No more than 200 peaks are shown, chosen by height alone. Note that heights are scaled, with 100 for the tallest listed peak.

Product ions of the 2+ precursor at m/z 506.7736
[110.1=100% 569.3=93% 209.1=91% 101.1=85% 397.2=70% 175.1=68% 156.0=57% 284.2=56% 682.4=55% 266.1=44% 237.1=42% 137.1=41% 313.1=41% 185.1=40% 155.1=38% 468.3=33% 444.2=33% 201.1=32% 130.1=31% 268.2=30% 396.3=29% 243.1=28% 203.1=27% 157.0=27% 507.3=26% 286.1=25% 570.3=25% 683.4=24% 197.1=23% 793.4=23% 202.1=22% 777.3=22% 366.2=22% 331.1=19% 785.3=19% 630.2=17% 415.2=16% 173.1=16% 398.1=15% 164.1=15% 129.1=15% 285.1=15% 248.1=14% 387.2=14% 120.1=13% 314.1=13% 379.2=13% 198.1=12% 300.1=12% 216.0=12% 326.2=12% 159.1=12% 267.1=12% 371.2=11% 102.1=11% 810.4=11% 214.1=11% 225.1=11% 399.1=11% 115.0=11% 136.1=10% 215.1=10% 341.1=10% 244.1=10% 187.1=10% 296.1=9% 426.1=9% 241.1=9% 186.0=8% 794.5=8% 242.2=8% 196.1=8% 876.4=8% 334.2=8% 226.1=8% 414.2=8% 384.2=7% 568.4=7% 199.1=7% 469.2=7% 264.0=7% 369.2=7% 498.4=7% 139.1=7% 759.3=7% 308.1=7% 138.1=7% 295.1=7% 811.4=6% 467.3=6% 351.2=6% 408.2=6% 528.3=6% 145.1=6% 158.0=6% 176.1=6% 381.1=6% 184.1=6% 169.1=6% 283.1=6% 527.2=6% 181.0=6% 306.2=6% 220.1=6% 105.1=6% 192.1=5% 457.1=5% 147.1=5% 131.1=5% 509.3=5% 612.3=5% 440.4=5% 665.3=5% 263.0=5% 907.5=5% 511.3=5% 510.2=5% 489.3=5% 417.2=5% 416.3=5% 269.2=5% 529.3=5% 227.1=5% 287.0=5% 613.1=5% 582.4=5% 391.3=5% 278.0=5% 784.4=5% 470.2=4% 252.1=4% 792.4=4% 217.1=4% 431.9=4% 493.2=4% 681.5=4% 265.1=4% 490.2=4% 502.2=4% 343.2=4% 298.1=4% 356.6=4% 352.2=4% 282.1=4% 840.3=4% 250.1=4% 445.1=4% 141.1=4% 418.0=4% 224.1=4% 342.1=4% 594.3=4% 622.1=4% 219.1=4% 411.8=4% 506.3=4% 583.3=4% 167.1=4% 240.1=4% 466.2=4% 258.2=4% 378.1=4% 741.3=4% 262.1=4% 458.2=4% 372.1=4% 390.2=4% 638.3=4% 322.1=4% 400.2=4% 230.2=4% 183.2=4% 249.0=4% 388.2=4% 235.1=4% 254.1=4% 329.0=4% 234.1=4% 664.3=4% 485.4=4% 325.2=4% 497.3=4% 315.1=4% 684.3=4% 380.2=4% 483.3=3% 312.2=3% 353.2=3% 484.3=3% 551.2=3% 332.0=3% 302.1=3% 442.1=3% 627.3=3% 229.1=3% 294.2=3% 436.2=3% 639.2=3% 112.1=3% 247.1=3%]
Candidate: DSQITAIEK(+8)
Confidence: 0.99
PTMs: a heavy SILAC label on K9 | Chemical formula: C36[13C]6H73N9[15N]2O17 | Precursor error: -0.1 ppm | Share of listed intensity explained: 31% | Protein: RNA polymerase II-associated factor 1 homolog (PAF1, Q8N7H5) | Organism: Homo sapiens | Observed mass: 1011.533 Da
Peak annotations: [(155.1, "y1"), (284.2, "y2"), (397.2, "y3"), (468.3, "y4"), (569.3, "y5"), (682.4, "y6"), (810.4, "y7"), (203.1, "b2"), (331.1, "b3"), (444.2, "b4"), (137.1, "y1-H2O"), (379.2, "y3-H2O"), (792.4, "y7-H2O"), (793.4, "y7-NH3"), (185.1, "b2-H2O"), (313.1, "b3-H2O"), (426.1, "b4-H2O"), (527.2, "b5-H2O"), (175.1, "a2"), (398.1, "y3 M+1"), (445.1, "b4 M+1"), (469.2, "y4 M+1"), (570.3, "y5 M+1"), (683.4, "y6 M+1"), (794.5, "y7-NH3 M+1"), (811.4, "y7 M+1")]

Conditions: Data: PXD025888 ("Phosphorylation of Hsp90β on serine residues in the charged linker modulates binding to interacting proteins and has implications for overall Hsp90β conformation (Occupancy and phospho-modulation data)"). In terms of species, the sample is from Homo sapiens. Acquisition instrument: Orbitrap Fusion. Fragment masses are of low resolution, good to about 0.5 m/z.